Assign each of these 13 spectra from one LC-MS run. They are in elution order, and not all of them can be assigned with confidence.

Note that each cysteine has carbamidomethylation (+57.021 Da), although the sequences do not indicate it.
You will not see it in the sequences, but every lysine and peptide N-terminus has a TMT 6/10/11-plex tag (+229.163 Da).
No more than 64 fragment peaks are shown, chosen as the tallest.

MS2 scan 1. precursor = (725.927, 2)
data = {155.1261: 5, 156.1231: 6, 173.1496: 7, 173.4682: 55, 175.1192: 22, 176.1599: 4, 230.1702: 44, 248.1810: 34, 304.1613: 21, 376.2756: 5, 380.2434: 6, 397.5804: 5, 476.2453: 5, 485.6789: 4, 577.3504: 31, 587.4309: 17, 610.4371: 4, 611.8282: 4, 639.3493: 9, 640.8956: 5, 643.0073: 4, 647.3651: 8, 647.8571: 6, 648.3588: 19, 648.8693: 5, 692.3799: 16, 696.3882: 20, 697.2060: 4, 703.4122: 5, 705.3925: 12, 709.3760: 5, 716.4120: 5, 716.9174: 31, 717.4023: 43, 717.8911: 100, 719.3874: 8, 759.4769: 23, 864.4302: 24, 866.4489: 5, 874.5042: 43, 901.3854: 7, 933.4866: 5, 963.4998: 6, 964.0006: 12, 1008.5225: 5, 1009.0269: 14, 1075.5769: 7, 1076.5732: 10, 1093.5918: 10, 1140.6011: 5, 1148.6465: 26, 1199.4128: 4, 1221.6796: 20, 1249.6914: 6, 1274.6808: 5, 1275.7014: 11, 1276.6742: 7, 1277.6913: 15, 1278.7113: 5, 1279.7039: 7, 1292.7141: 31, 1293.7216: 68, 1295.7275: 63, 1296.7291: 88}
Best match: KGDDSNK [more likely than not, 80%]
Peak labels: 376.2756 [y_1], 577.3504 [y_3], 692.3799 [y_4], 864.4302 [y_6], 587.4309 [b_1], 759.4769 [b_3], 874.5042 [b_4], 1075.5769 [b_6], 716.9174 [prec-H2O 2+], 230.1702 [cleaved tag]

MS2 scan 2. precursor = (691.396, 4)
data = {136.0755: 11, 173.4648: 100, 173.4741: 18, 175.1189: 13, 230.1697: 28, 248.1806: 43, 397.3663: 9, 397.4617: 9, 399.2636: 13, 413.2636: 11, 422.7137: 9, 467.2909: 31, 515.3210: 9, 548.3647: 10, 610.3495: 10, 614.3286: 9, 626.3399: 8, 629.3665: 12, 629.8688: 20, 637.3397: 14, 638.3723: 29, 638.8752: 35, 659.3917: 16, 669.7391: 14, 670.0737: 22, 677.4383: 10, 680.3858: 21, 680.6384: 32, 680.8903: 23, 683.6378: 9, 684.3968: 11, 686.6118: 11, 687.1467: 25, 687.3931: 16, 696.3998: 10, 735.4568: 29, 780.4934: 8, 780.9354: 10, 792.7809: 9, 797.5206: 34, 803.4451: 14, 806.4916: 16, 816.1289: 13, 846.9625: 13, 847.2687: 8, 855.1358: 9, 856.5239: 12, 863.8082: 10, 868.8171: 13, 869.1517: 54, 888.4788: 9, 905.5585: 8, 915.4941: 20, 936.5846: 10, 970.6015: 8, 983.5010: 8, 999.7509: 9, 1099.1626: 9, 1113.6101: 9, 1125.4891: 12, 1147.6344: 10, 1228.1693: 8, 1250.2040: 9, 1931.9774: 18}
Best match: SASTKPTATSASGSTTAPAKPR [highly likely, 90%]
Explained intensity: 23%; From protein: C3H1-type domain-containing protein (CTHT_0062660, G0SE68)
Peak labels: 175.1189 [y_1], 797.5206 [y_5], 399.2636 [y_5 2+], 780.9354 [y_14 2+], 915.4941 [y_17 2+], 816.1289 [y_21 3+], 467.2909 [b_5 2+], 803.4451 [b_13 2+], 846.9625 [b_14 2+], 780.4934 [y_5-NH3], 687.3931 [b_10-NH3 2+], 888.4788 [b_15-H2O 2+], 687.1467 [prec-NH3 4+], 230.1697 [cleaved tag]

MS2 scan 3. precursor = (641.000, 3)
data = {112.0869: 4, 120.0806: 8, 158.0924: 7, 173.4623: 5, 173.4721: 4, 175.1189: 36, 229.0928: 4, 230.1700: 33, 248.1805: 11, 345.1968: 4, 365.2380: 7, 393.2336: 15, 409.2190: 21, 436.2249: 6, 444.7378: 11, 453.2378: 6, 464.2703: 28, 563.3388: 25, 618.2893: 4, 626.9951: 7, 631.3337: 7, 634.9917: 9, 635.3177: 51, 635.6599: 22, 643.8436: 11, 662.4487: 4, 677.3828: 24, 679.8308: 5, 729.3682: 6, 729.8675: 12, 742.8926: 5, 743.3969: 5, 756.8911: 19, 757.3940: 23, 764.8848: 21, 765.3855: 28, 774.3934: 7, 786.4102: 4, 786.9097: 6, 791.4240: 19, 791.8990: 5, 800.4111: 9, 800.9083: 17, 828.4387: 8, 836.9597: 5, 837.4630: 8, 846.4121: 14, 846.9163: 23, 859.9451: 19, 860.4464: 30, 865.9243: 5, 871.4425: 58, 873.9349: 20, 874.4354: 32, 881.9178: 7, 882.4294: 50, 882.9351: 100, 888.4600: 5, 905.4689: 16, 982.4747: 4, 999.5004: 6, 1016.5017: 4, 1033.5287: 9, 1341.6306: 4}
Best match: YAVNNNQPRPESFR [almost certain, 99%]
Explained intensity: 62%; From protein: Trehalase (CTHT_0056580, G0SCB0)
Peak labels: 175.1189 [y_1], 409.2190 [y_3], 635.3177 [y_5], 888.4600 [y_7], 444.7378 [y_7 2+], 679.8308 [y_11 2+], 729.3682 [y_12 2+], 764.8848 [y_13 2+], 393.2336 [b_1], 464.2703 [b_2], 563.3388 [b_3], 677.3828 [b_4], 791.4240 [b_5], 905.4689 [b_6], 1033.5287 [b_7], 643.8436 [b_9 2+], 756.8911 [b_11 2+], 800.4111 [b_12 2+], 873.9349 [b_13 2+], 158.0924 [y_1-NH3], 618.2893 [y_5-NH3], 871.4425 [y_7-NH3], 436.2249 [y_7-NH3 2+], 999.5004 [y_8-NH3], 1341.6306 [y_11-NH3], 774.3934 [b_5-NH3], 1016.5017 [b_7-NH3], 791.8990 [b_12-NH3 2+], 365.2380 [a_1], 634.9917 [prec-H2O 3+], 229.0928 [int. NN], 112.0869 [Imm-R-NH3], 120.0806 [Imm-F], 230.1700 [cleaved tag], 757.3940 [b_11 2+ M+1], 765.3855 [y_13 2+ M+1], 800.9083 [b_12 2+ M+1], 874.4354 [b_13 2+ M+1]

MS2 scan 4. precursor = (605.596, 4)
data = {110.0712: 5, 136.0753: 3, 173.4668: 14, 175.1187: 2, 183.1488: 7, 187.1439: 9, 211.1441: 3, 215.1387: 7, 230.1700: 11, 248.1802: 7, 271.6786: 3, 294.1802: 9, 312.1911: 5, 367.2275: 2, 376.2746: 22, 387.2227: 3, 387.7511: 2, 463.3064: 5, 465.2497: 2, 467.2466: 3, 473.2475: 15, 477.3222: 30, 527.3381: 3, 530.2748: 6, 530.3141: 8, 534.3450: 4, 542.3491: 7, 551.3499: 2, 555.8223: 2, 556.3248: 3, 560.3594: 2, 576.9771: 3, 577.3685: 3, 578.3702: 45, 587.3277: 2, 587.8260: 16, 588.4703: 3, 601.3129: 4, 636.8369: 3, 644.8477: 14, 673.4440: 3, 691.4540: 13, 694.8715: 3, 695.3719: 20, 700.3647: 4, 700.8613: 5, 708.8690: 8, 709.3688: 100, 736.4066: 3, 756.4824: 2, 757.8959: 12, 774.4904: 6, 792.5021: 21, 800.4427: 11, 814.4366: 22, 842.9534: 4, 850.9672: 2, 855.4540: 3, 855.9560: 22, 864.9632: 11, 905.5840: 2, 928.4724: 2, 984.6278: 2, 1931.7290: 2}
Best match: GNEATKDNEPITLTTK [almost certain, 99%]
Explained intensity: 73%; From protein: Coatomer subunit beta' (CTHT_0037490, G0S7Y9)
Peak labels: 376.2746 [y_1], 477.3222 [y_2], 578.3702 [y_3], 691.4540 [y_4], 792.5021 [y_5], 905.5840 [y_6], 530.2748 [b_3], 601.3129 [b_4], 530.3141 [b_6 2+], 587.8260 [b_7 2+], 644.8477 [b_8 2+], 709.3688 [b_9 2+], 757.8959 [b_10 2+], 814.4366 [b_11 2+], 864.9632 [b_12 2+], 560.3594 [y_3-H2O], 673.4440 [y_4-H2O], 774.4904 [y_5-H2O], 387.7511 [y_5-H2O 2+], 984.6278 [y_7-H2O], 700.3647 [b_9-H2O 2+], 700.8613 [b_9-NH3 2+], 855.9560 [b_12-H2O 2+], 183.1488 [int. PI-CO], 187.1439 [int. IT-CO], 211.1441 [int. PI], 215.1387 [int. IT], 294.1802 [int. PIT-H2O], 312.1911 [int. PIT], 230.1700 [cleaved tag]

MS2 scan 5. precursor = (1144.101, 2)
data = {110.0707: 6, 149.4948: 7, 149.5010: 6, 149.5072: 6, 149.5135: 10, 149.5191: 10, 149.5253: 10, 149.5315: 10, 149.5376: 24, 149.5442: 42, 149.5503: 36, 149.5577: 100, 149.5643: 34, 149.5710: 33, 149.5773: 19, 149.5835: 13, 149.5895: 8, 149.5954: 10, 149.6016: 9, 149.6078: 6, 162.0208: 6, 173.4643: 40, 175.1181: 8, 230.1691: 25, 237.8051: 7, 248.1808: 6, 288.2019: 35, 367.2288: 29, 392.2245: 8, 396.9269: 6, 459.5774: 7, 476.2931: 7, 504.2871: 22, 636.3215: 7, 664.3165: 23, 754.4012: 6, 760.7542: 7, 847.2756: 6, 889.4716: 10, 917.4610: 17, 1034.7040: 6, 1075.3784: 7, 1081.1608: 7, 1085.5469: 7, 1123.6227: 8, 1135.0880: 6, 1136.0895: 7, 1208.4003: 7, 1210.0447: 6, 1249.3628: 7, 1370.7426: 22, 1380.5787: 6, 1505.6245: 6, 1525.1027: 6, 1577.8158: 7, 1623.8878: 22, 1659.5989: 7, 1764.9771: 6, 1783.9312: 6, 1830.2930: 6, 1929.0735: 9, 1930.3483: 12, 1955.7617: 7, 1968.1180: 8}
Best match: HHCPGVPCLIVGTQVDLR [highly likely, 90%]
Explained intensity: 27%; From protein: Cell division control protein 42-like protein (CTHT_0069960, G0SHG7)
Peak labels: 175.1181 [y_1], 288.2019 [y_2], 1370.7426 [y_12], 1623.8878 [y_15], 1783.9312 [y_16], 367.2288 [b_1], 504.2871 [b_2], 664.3165 [b_3], 917.4610 [b_6], 476.2931 [a_2], 636.3215 [a_3], 1135.0880 [prec-H2O 2+], 110.0707 [Imm-H], 230.1691 [cleaved tag]

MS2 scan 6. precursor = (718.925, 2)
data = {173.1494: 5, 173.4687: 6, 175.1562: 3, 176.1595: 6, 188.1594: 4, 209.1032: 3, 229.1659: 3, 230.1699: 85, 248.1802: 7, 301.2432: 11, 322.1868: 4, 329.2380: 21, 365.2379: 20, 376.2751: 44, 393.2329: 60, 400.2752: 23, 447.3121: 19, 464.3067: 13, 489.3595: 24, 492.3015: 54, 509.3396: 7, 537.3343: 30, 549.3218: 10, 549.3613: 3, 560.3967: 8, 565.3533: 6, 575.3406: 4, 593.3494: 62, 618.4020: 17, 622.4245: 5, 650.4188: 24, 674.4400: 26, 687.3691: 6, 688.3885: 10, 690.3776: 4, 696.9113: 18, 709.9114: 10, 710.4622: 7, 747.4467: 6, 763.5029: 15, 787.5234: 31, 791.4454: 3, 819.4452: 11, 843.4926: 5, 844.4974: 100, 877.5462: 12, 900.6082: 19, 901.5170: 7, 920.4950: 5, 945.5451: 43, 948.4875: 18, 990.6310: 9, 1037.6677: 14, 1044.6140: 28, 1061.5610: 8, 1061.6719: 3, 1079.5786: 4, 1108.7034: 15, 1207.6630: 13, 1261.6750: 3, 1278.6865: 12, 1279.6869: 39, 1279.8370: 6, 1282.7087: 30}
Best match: YVTPEELK [almost certain, 99%]
Explained intensity: 54%; From protein: isopentenyl-diphosphate Delta-isomerase (CTHT_0033420, G0S5S2)
Peak labels: 376.2751 [y_1], 489.3595 [y_2], 618.4020 [y_3], 747.4467 [y_4], 844.4974 [y_5], 945.5451 [y_6], 1044.6140 [y_7], 393.2329 [b_1], 492.3015 [b_2], 593.3494 [b_3], 819.4452 [b_5], 948.4875 [b_6], 575.3406 [b_3-H2O], 365.2379 [a_1], 464.3067 [a_2], 565.3533 [a_3], 791.4454 [a_5], 920.4950 [a_6], 709.9114 [prec-H2O 2+], 230.1699 [cleaved tag]
Probably mixed in: VAHLINIAK, charge 2, m/z 718.97; its peaks: 400.2752 [b_2], 447.3121 [y_2], 537.3343 [b_3], 560.3967 [y_3], 650.4188 [b_4], 674.4400 [y_4], 763.5029 [b_5], 787.5234 [y_5], 877.5462 [b_6], 900.6082 [y_6], 990.6310 [b_7], 1037.6677 [y_7], 1061.6719 [b_8], 1108.7034 [y_8]

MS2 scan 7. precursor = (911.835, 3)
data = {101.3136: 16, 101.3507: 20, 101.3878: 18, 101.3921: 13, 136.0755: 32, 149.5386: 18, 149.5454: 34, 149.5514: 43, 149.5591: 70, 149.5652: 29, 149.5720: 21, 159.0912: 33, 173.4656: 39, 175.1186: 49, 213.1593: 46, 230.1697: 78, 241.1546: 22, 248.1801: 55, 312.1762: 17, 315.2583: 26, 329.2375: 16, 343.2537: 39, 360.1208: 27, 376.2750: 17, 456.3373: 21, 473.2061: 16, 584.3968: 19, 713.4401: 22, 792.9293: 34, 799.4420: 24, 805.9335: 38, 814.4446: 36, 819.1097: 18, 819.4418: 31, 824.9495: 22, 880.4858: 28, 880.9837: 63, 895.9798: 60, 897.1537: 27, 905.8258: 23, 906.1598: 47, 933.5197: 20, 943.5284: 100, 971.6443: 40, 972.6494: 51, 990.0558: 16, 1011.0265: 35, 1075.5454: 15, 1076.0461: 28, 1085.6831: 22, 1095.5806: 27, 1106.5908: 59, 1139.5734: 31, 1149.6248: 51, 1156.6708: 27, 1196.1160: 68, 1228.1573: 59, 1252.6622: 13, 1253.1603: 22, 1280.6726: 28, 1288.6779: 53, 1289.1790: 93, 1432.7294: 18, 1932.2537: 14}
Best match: LLQETEYPPQRPALLQTSTYR [highly likely, 90%]
Explained intensity: 43%; From protein: Meiotically up-regulated protein Msb1/Mug8 domain-containing protein (CTHT_0057410, G0SCJ0)
Peak labels: 175.1186 [y_1], 1149.6248 [y_10], 814.4446 [y_14 2+], 895.9798 [y_15 2+], 1011.0265 [y_17 2+], 1075.5454 [y_18 2+], 1139.5734 [y_19 2+], 1196.1160 [y_20 2+], 343.2537 [b_1], 456.3373 [b_2], 584.3968 [b_3], 713.4401 [b_4], 943.5284 [b_6], 1106.5908 [b_7], 792.9293 [b_11 2+], 933.5197 [b_14 2+], 990.0558 [b_15 2+], 805.9335 [y_14-NH3 2+], 315.2583 [a_1], 905.8258 [prec-H2O 3+], 906.1598 [prec-NH3 3+], 136.0755 [Imm-Y], 230.1697 [cleaved tag], 1076.0461 [y_18 2+ M+1]

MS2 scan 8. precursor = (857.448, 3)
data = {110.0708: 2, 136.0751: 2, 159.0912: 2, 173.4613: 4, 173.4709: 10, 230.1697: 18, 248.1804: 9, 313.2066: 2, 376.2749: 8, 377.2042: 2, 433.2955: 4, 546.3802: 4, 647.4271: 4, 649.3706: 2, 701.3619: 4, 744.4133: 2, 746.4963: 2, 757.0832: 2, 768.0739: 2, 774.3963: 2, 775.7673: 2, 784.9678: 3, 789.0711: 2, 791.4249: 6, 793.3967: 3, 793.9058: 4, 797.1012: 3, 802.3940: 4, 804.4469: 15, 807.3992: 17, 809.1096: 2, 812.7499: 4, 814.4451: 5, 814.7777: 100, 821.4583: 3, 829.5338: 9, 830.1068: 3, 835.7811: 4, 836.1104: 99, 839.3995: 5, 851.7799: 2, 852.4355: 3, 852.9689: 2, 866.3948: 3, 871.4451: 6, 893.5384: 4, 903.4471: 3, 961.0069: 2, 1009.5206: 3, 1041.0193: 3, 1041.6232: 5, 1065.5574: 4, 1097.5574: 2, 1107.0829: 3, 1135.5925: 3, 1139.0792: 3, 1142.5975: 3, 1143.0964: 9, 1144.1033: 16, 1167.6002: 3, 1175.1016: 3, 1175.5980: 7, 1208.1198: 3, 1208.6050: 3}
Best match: M(+15.99)LCSEWSGIRPDM(+15.99)VTLGK [highly likely, 90%]
Explained intensity: 38%; From protein: Ornithine aminotransferase (CTHT_0070940, G0SFI4)
Peak labels: 376.2749 [y_1], 433.2955 [y_2], 546.3802 [y_3], 647.4271 [y_4], 746.4963 [y_5], 893.5384 [y_6], 852.9689 [y_13 2+], 961.0069 [y_15 2+], 1041.0193 [y_16 2+], 1097.5574 [y_17 2+], 377.2042 [b_1], 866.3948 [b_5], 839.3995 [b_12 2+], 829.5338 [y_6-CH4SO], 1065.5574 [y_17-CH4SO 2+], 802.3940 [b_5-CH4SO], 836.1104 [prec-CH4SO 3+], 159.0912 [Imm-W], 230.1697 [cleaved tag]

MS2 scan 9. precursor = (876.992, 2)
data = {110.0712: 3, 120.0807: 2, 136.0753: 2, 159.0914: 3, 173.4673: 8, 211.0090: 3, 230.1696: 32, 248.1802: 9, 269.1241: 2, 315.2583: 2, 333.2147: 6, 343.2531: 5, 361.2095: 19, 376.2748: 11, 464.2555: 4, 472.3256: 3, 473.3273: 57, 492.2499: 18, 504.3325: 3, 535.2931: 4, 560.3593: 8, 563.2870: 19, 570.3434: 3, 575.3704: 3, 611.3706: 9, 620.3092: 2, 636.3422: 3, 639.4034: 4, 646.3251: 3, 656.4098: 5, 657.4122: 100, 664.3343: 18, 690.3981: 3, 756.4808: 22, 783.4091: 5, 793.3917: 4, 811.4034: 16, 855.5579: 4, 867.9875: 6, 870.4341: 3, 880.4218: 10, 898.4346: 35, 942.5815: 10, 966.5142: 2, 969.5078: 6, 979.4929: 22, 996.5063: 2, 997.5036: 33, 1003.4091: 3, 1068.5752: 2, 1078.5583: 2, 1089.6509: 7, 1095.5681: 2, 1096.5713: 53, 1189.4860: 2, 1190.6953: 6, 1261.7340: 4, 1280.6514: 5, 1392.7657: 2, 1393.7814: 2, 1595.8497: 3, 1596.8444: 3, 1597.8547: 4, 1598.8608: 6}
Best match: MMATFSVVPSPK [almost certain, 99%]
Explained intensity: 85%; From protein: Tubulin beta chain (CTHT_0041050, G0SA54)
Peak labels: 376.2748 [y_1], 473.3273 [y_2], 560.3593 [y_3], 657.4122 [y_4], 756.4808 [y_5], 942.5815 [y_7], 1089.6509 [y_8], 1190.6953 [y_9], 1261.7340 [y_10], 1392.7657 [y_11], 361.2095 [b_1], 492.2499 [b_2], 563.2870 [b_3], 664.3343 [b_4], 811.4034 [b_5], 898.4346 [b_6], 997.5036 [b_7], 1096.5713 [b_8], 1280.6514 [b_10], 639.4034 [y_4-H2O], 646.3251 [b_4-H2O], 793.3917 [b_5-H2O], 880.4218 [b_6-H2O], 979.4929 [b_7-H2O], 1078.5583 [b_8-H2O], 333.2147 [a_1], 464.2555 [a_2], 535.2931 [a_3], 636.3422 [a_4], 783.4091 [a_5], 870.4341 [a_6], 969.5078 [a_7], 1068.5752 [a_8], 867.9875 [prec-H2O 2+], 120.0807 [Imm-F], 230.1696 [cleaved tag]

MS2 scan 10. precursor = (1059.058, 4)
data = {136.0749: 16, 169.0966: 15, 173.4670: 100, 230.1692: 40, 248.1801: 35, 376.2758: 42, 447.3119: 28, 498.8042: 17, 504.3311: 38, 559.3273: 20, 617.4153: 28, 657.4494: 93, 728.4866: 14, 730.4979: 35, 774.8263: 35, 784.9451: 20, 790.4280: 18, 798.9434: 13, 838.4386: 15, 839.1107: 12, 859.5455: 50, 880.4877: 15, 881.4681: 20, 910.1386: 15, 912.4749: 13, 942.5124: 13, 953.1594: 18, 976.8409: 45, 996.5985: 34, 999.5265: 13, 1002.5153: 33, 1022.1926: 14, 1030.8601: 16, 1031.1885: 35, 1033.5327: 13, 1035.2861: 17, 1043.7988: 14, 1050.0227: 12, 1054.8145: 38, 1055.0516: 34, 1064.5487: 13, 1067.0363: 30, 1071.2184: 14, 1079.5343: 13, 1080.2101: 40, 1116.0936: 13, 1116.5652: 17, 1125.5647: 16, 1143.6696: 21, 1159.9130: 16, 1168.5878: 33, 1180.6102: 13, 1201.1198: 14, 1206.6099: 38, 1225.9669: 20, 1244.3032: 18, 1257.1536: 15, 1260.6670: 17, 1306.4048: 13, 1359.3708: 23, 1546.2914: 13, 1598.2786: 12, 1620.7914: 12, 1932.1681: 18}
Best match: TIDGDAESLRKDEDEPGILQSQAYFHELIQK [highly likely, 90%]
Explained intensity: 41%; From protein: Acyl-protein thioesterase 1 (CTHT_0012390, G0S154)
Peak labels: 376.2758 [y_1], 504.3311 [y_2], 617.4153 [y_3], 730.4979 [y_4], 859.5455 [y_5], 996.5985 [y_6], 498.8042 [y_6 2+], 1143.6696 [y_7], 1206.6099 [y_27 3+], 559.3273 [b_3], 880.4877 [b_12 2+], 1002.5153 [b_14 2+], 1067.0363 [b_15 2+], 1257.1536 [b_19 2+], 838.4386 [b_19 3+], 910.1386 [b_21 3+], 1030.8601 [b_24 3+], 1125.5647 [b_26 3+], 1168.5878 [b_27 3+], 1054.8145 [prec-NH3 4+], 136.0749 [Imm-Y], 230.1692 [cleaved tag], 1031.1885 [b_24 3+ M+1]

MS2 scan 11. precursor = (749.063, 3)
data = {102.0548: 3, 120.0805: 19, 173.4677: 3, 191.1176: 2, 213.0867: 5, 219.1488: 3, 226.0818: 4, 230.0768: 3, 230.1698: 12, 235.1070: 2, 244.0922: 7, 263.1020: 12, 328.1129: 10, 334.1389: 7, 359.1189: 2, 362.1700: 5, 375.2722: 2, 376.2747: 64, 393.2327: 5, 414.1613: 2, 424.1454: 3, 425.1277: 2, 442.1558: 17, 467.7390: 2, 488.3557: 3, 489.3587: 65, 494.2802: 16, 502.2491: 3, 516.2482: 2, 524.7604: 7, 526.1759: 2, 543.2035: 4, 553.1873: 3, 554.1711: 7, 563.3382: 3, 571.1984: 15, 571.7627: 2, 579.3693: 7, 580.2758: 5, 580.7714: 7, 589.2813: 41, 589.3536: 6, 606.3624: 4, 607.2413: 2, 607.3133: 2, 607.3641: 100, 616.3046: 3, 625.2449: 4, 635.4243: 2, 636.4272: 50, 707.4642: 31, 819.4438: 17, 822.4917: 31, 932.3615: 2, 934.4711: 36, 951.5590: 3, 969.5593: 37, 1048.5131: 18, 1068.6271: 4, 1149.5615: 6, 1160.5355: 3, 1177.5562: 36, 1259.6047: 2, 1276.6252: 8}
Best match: YTLPDDNEVFDAFLK [almost certain, 99%]
Explained intensity: 84%; From protein: Putative TATA binding protein interacting protein (CTHT_0027780, G0S784)
Peak labels: 376.2747 [y_1], 489.3587 [y_2], 636.4272 [y_3], 707.4642 [y_4], 822.4917 [y_5], 969.5593 [y_6], 1068.6271 [y_7], 393.2327 [b_1], 494.2802 [b_2], 607.3641 [b_3], 819.4438 [b_5], 934.4711 [b_6], 1048.5131 [b_7], 1177.5562 [b_8], 1276.6252 [b_9], 589.3536 [b_3-H2O], 1160.5355 [b_8-NH3], 1259.6047 [b_9-NH3], 579.3693 [a_3], 1149.5615 [a_8], 213.0867 [int. PD], 226.0818 [int. NE-H2O], 230.0768 [int. DN], 235.1070 [int. FD-CO], 244.0922 [int. NE], 263.1020 [int. FD], 328.1129 [int. PDD], 334.1389 [int. FDA], 359.1189 [int. DNE], 362.1700 [int. VFD], 442.1558 [int. PDDN], 571.1984 [int. PDDNE], 102.0548 [Imm-E], 120.0805 [Imm-F], 230.1698 [cleaved tag]

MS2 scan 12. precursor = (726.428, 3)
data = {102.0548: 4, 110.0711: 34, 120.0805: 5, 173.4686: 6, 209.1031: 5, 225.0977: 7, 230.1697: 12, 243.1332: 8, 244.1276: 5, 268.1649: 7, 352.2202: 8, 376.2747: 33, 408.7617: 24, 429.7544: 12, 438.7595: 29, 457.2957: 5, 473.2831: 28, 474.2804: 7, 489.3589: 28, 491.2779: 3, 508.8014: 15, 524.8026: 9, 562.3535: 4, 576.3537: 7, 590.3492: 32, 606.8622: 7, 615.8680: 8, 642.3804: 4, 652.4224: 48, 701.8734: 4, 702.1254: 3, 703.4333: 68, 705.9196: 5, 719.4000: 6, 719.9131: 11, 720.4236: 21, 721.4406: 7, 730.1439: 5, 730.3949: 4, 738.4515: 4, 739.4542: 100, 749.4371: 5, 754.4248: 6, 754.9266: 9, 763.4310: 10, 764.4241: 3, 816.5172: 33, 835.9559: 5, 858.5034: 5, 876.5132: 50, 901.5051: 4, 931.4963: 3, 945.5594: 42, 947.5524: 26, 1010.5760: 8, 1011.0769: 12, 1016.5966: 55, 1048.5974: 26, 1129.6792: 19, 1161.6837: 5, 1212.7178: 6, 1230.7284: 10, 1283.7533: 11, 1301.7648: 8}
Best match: GFGVLLEAITAHSYLK [almost certain, 99%]
Explained intensity: 81%; From protein: Uncharacterized protein (CTHT_0071690, G0SFQ1)
Peak labels: 376.2747 [y_1], 489.3589 [y_2], 652.4224 [y_3], 739.4542 [y_4], 876.5132 [y_5], 438.7595 [y_5 2+], 947.5524 [y_6], 474.2804 [y_6 2+], 1048.5974 [y_7], 524.8026 [y_7 2+], 1161.6837 [y_8], 491.2779 [b_3], 590.3492 [b_4], 703.4333 [b_5], 816.5172 [b_6], 945.5594 [b_7], 1016.5966 [b_8], 1129.6792 [b_9], 1230.7284 [b_10], 1301.7648 [b_11], 719.9131 [b_12 2+], 763.4310 [b_13 2+], 901.5051 [b_15 2+], 721.4406 [y_4-H2O], 858.5034 [y_5-H2O], 429.7544 [y_5-H2O 2+], 1212.7178 [b_10-H2O], 1283.7533 [b_11-H2O], 754.4248 [b_13-H2O 2+], 835.9559 [b_14-H2O 2+], 562.3535 [a_4], 720.4236 [prec-H2O 3+], 209.1031 [int. AH], 225.0977 [int. HS], 243.1332 [int. LE], 102.0548 [Imm-E], 110.0711 [Imm-H], 120.0805 [Imm-F], 230.1697 [cleaved tag], 754.9266 [b_13-H2O 2+ M+1]

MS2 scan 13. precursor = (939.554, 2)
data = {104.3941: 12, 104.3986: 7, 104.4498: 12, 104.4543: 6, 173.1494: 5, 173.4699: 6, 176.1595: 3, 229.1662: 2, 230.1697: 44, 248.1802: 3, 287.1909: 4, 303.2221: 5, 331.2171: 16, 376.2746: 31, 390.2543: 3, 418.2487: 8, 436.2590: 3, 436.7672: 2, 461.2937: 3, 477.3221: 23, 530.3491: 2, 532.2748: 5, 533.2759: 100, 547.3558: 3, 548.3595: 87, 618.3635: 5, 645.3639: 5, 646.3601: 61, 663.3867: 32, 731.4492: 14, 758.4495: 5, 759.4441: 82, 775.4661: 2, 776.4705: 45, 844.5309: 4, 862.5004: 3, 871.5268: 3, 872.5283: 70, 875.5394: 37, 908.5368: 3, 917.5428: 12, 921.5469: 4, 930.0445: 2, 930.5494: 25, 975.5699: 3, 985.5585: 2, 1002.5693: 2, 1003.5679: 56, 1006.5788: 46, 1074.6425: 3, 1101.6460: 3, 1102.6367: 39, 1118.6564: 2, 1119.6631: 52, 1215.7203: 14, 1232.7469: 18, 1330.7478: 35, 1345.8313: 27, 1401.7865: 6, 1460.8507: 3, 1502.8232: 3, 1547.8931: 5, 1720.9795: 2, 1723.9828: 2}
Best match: TSDLILMVLDATK [almost certain, 99%]
Explained intensity: 89%; From protein: Putative GTP-binding protein (CTHT_0028660, G0S7S6)
Peak labels: 376.2746 [y_1], 477.3221 [y_2], 548.3595 [y_3], 663.3867 [y_4], 776.4705 [y_5], 875.5394 [y_6], 1006.5788 [y_7], 1119.6631 [y_8], 1232.7469 [y_9], 1345.8313 [y_10], 1460.8507 [y_11], 1547.8931 [y_12], 331.2171 [b_1], 418.2487 [b_2], 533.2759 [b_3], 646.3601 [b_4], 759.4441 [b_5], 872.5283 [b_6], 1003.5679 [b_7], 1102.6367 [b_8], 1215.7203 [b_9], 1330.7478 [b_10], 1401.7865 [b_11], 1502.8232 [b_12], 530.3491 [y_3-H2O], 1101.6460 [y_8-H2O], 985.5585 [b_7-H2O], 303.2221 [a_1], 390.2543 [a_2], 618.3635 [a_4], 731.4492 [a_5], 844.5309 [a_6], 975.5699 [a_7], 1074.6425 [a_8], 930.5494 [prec-H2O 2+], 230.1697 [cleaved tag]

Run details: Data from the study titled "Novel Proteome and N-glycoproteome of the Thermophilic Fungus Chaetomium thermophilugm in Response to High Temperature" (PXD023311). Origin (species): Thermochaetoides thermophila. Recorded for this sample: strain: CGMCC 3.17990; material: mycelium; medium: CCM medium; time: 3 days growth; temperature: 30, 50 and 55 °C mixed in one TMT set; fraction: 15. Digestion: trypsin. MS instrument: Q Exactive Plus | fragmentation: HCD.